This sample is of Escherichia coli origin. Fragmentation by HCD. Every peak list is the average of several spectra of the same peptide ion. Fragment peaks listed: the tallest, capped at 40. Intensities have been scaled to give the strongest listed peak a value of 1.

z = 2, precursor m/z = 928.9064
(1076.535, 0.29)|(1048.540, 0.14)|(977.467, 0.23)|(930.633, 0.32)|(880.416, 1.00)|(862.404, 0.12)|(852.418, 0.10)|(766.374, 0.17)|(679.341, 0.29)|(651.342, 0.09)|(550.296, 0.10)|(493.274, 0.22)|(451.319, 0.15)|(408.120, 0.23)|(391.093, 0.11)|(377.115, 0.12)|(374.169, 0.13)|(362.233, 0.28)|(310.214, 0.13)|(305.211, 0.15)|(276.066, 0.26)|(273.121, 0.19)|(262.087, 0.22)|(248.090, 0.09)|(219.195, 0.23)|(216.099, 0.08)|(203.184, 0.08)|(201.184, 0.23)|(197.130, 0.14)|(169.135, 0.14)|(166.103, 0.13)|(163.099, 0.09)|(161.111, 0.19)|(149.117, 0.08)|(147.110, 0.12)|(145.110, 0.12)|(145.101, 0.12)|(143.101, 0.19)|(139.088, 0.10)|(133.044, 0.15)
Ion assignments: 133.044 -> imm C(cam) | 169.135 -> int PV-CO | 197.130 -> int PV | 216.099 -> int NT | 248.090 -> y2 | 262.087 -> int TC[Carbamidomethyl] | 273.121 -> int TGN | 276.066 -> int C[Carbamidomethyl]D | 305.211 -> intact tag | 362.233 -> b1 | 374.169 -> int TGNT | 377.115 -> int TC[Carbamidomethyl]D | 391.093 -> y3-NH3 | 408.120 -> y3 | 493.274 -> b2 | 550.296 -> b3 | 651.342 -> a4 | 679.341 -> b4 | 766.374 -> b5 | 852.418 -> a6 | 862.404 -> b6-H2O | 880.416 -> b6 | 977.467 -> b7 | 1048.540 -> a8 | 1076.535 -> b8
Call: [iTRAQ8plex]-GMGESNPVTGNTC[Carbamidomethyl]DN (prob. 99%)
Modifications: an iTRAQ 8-plex tag on the N-terminus and carbamidomethylation on C13
Elemental formula: C65[13C]7H117N22[15N]O30S2
Theoretical neutral mass: 1855.7983 Da
Intensity explained: 69%
Cleavages seen: 10 of 14
From protein: Outer membrane protein A (ompA, P0A910)
Protein positions: 299-313
Protein's organism: Escherichia coli
Residues the ladder does not order: T9-T12, D14-N15